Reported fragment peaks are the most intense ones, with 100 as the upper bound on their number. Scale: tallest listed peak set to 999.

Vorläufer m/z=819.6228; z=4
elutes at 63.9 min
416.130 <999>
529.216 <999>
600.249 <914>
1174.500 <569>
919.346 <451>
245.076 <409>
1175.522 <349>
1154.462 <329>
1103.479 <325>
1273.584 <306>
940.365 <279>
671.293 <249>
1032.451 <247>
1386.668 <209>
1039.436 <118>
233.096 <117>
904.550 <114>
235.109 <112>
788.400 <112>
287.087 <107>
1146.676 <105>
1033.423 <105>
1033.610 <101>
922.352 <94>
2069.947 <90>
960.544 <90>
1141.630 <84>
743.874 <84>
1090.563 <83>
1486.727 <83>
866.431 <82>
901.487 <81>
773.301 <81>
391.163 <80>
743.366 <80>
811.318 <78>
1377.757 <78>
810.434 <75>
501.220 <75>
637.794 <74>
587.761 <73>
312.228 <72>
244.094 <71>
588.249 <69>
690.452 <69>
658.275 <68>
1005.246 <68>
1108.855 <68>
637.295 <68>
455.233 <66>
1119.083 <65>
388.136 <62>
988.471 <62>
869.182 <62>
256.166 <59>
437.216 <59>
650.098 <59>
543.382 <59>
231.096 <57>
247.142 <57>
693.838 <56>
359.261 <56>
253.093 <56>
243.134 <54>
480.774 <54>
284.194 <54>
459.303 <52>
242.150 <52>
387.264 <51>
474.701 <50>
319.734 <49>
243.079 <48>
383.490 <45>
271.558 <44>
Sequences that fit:
1. ALDHN(deam)GDSEVDFNEFVVLVAALTC(cam)AC(cam)HDR (90%)
Modified residues: deamidation on N5, carbamidomethylation on C24 and carbamidomethylation on C26
Molecular formula: C139H211N39O49S2
Theoretical neutral mass: 3274.4659 Da
Precursor mass error: -1.2 ppm
Cleavages seen: 13 of 28
Organism: Salmo salar
Precursor neutral mass: 3274.462 Da
Order not fixed by the main ion series: A1-H4, N5-S8, F12-E14, F15-V16, A21-L22, T23-C24, A25-R29
Annotation: 242.150 -> int VAA; 256.166 -> int AAL; 312.228 -> int VVL; 391.163 -> int FNE; 437.216 -> b4; 587.761 -> y10^2; 637.295 -> y11^2; 637.794 -> y11^2 13C; 658.275 -> y5; 693.838 -> y12^2; 743.366 -> y13^2; 743.874 -> y13^2 13C; 811.318 -> b8; 866.431 -> y15^2; 919.346 -> y7; 922.352 -> b9-H2O; 940.365 -> b9; 1039.436 -> b10; 1103.479 -> y9; 1154.462 -> b11; 1174.500 -> y10; 1273.584 -> y11; 1386.668 -> y12

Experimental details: The biological source of the sample is Salmo salar. Experimental condition: material: skin mucus; time: 7 weeks of feeding. Digestion enzyme: trypsin. Spectra were acquired by HCD fragmentation; the instrument was Q Exactive.